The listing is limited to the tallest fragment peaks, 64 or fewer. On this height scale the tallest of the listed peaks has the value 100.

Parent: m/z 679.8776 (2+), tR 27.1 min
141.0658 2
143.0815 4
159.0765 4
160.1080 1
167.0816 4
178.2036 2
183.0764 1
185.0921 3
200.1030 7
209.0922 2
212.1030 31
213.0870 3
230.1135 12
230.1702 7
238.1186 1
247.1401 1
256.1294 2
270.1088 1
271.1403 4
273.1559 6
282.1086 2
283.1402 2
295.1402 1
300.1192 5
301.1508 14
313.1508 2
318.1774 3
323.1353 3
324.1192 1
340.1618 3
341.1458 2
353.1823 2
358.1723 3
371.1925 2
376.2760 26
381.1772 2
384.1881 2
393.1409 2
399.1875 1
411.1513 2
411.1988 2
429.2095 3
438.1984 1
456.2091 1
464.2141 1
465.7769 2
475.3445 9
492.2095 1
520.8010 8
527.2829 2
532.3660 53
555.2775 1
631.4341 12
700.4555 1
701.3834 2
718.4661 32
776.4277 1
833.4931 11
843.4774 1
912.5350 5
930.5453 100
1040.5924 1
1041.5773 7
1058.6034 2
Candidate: ASAAQPDSVGVK[TMT6plex] (firm)
Monoisotopic mass: 1357.7404 Da | Intensity explained: 89% | Cleavages seen: 10 of 11 | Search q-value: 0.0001 | Protein's organism: Mus musculus
Fragment annotation:
- b2-H2O, 141.0658
- int(AA), 143.0815
- b2, 159.0765
- int(PD-CO), 185.0921
- int(AQ), 200.1030
- b3-H2O, 212.1030
- int(PD), 213.0870
- b3, 230.1135
- intact tag, 230.1702
- int(AAQ), 271.1403
- a4, 273.1559
- int(PDS-H2O), 282.1086
- b4-H2O, 283.1402
- int(PDS), 300.1192
- b4, 301.1508
- int(QPD), 341.1458
- int(SAAQ), 358.1723
- y1, 376.2760
- int(PDSV), 399.1875
- b5-H2O, 411.1988
- b5, 429.2095
- int(PDSVG), 456.2091
- y7++, 465.7769
- y2, 475.3445
- y8-H2O++, 520.8010
- y3, 532.3660
- int(PDSVGV), 555.2775
- y4, 631.4341
- y5-H2O, 700.4555
- y5, 718.4661
- y6, 833.4931
- y7-H2O, 912.5350
- y7, 930.5453
- y8-H2O, 1040.5924
- y8-NH3, 1041.5773
- y8, 1058.6034

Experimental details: The sample was sourced from Mus musculus. Experimental condition: run type: fraction series; material: liver; genotype: Hlcs floxed; time: 24 h fasted; tmt mix: eGFP-injected control and iCre-injected Hlcs liver knockout; fraction: 6. Proteolysis: trypsin. Instrument: Orbitrap Fusion Lumos, HCD.